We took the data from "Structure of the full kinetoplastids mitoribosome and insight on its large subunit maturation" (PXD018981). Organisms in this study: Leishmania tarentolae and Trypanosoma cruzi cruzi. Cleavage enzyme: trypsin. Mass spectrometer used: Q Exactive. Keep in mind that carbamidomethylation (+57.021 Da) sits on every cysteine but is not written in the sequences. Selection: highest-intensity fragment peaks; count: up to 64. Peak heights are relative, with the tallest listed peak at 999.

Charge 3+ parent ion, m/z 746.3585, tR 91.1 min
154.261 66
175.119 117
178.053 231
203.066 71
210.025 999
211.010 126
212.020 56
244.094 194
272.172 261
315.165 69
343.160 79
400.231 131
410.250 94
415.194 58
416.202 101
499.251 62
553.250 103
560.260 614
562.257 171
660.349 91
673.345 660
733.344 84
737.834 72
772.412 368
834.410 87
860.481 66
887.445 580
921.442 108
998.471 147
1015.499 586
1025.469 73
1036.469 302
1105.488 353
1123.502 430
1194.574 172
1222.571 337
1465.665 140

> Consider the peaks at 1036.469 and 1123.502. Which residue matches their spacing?
Gap: 87.033 | Match: serine (S) | Residue mass: 87.032

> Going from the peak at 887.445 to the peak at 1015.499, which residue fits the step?
The match is glutamine (Q): gap 128.054, residue mass 128.059.

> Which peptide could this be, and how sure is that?
RPGVYSSSSDSVQDVLCQPR
Confidence: 0.99

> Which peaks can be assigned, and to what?
| m/z | ion |
|---|---|
| 175.12 | y1 |
| 203.07 | internal SD |
| 244.09 | internal QD |
| 272.17 | y2 |
| 315.17 | internal SVQ |
| 343.16 | internal VQD |
| 400.23 | y3 |
| 410.25 | b4 |
| 499.25 | y8-18^2 |
| 553.25 | b11-18^2 |
| 560.26 | y4 |
| 562.26 | b11^2 |
| 660.35 | b6 |
| 673.35 | y5 |
| 772.41 | y6 |
| 834.41 | b8 |
| 887.45 | y7 |
| 921.44 | b9 |
| 998.47 | y8-17 |
| 1015.50 | y8 |
| 1036.47 | b10 |
| 1105.49 | b11-18 |
| 1123.50 | b11 |
| 1194.57 | a12 |
| 1222.57 | b12 |
| 1465.67 | b14 |

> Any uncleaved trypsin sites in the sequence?
Missed cleavages: none.

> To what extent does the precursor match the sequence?
The error is -0.3 ppm relative to the theoretical m/z of 746.3587.

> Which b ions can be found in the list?
b4, b6, b8, b9, b10, b11, b12 and b14.